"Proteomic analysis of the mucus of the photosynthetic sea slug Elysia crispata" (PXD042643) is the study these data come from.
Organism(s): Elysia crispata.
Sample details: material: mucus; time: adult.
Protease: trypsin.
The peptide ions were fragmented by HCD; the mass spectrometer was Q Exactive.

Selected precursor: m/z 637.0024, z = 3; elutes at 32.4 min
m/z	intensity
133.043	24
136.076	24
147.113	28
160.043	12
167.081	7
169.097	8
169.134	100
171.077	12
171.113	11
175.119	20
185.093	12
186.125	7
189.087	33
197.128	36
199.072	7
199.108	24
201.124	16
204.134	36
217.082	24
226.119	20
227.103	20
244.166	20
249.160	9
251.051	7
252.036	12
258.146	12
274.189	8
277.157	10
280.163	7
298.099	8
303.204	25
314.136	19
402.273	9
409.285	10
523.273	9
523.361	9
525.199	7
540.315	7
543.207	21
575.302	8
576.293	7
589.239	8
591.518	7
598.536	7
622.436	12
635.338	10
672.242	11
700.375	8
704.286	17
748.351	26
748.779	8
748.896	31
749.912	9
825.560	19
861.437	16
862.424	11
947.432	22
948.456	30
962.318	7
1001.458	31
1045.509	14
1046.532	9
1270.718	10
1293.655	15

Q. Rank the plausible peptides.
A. SEPVPESNDEPVKVVVGK
Confidence in the match: secure, 99%

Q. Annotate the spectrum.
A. y1 147.113 | y2-H2O 186.125 | a2 189.087 | b2-H2O 199.072 | y2 204.134 | b2 217.082 | y3 303.204 | b3 314.136 | y4 402.273 | internal PVKVV 523.361 | internal PESND 543.207 | y13++ 700.375 | y14++ 748.896 | y8 825.560 | y12 1270.718

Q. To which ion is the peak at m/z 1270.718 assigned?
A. It is y12 at m/z 1270.718: the last 12 residues (SNDEPVKVVVGK), charge 1+.

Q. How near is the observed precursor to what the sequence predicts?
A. The calculated m/z comes out at 637.0020, for an error of +0.7 ppm.

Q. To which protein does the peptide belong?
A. Protein disulfide-isomerase (RRG08_002169, A0AAE0ZAL9), residues 353 to 370.